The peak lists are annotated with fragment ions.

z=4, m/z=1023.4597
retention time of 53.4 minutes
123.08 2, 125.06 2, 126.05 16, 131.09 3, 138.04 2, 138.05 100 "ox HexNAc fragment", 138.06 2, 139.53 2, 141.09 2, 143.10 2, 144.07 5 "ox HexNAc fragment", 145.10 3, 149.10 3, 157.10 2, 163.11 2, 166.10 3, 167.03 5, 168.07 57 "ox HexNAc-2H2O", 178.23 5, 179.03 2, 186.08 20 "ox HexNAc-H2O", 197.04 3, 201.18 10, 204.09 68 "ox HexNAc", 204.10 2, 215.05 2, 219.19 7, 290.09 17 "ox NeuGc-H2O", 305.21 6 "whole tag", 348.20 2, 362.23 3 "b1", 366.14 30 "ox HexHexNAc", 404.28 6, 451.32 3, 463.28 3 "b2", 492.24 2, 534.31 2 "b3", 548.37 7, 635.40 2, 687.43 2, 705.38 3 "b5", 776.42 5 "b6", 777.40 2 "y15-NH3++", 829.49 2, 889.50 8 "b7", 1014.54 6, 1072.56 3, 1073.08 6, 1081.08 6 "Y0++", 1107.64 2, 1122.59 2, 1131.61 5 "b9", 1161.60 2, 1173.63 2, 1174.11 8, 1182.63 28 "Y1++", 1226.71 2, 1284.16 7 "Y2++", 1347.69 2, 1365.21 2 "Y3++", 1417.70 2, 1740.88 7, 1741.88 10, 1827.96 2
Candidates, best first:
1) [iTRAQ8plex]-GTAGNALIEGASQLVGEN[Glycan:HexNAc4Hex5NeuGc1]R [0.90]
Chemical formula: C156[13C]7H272N33[15N]O86 | Monoisotopic mass: 4089.8161 Da | Precursor mass error: -1.6 ppm | Intensity explained: 70% | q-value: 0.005 | Protein's organism: Bos taurus

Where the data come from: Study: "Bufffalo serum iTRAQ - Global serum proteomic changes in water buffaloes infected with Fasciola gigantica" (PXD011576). The sample was prepared from Bos taurus. The study examines how infection with the liver fluke Fasciola gigantica changes the serum proteome of water buffaloes, in search of diagnostic biomarkers. Infected and mock-infected buffaloes were sampled at 3, 42 and 70 days post-infection, and pooled serum samples were compared by iTRAQ 8-plex labelling. Selected proteins were then validated by PRM. Sample conditions: material: serum; extract: abundant protein depletion (ProteoMiner), tryptic peptides. Proteolysis: trypsin. The spectra come from LTQ Orbitrap, and fragmentation was by HCD.